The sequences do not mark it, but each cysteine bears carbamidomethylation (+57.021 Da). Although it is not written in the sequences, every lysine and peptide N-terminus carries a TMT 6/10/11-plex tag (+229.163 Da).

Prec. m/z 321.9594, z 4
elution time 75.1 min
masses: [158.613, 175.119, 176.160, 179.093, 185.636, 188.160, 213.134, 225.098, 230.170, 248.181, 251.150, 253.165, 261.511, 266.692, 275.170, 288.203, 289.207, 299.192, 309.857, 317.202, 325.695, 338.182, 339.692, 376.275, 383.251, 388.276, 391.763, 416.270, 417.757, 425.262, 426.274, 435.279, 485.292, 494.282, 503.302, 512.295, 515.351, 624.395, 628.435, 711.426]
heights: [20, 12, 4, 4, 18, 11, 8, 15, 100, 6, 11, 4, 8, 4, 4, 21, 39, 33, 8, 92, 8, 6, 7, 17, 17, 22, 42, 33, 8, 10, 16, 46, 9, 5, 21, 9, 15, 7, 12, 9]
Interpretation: SVSHLRK, 95%
Modified residues: only the fixed ones; Elemental formula: C51[13C]8H103N15[15N]2O14; Error: +0.4 ppm
Labelled peaks: {"225.098": "int. SH", "230.170": "cleaved tag", "251.150": "int. HL", "261.511": "y4+++", "266.692": "y2++", "289.207": "a1+", "317.202": "b1+", "338.182": "int. SHL", "376.275": "y1+", "383.251": "y4-NH3++", "388.276": "a2+", "391.763": "y4++", "416.270": "b2+", "426.274": "y5-H2O++", "435.279": "y5++", "485.292": "b3-H2O+", "494.282": "int. SHLR", "503.302": "b3+", "515.351": "y2-NH3+", "628.435": "y3-NH3+"}

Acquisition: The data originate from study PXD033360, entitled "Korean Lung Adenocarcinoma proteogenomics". Origin (species): Homo sapiens. Sample conditions: material: lung tissue; clinical group: never-smoker lung adenocarcinoma without EGFR or ALK alteration; extract: tryptic peptides, high-pH reversed-phase fraction, global proteome; fraction: 10. Digestion of the proteins employed trypsin. The instrument in this experiment was Q Exactive; ions were fragmented by HCD.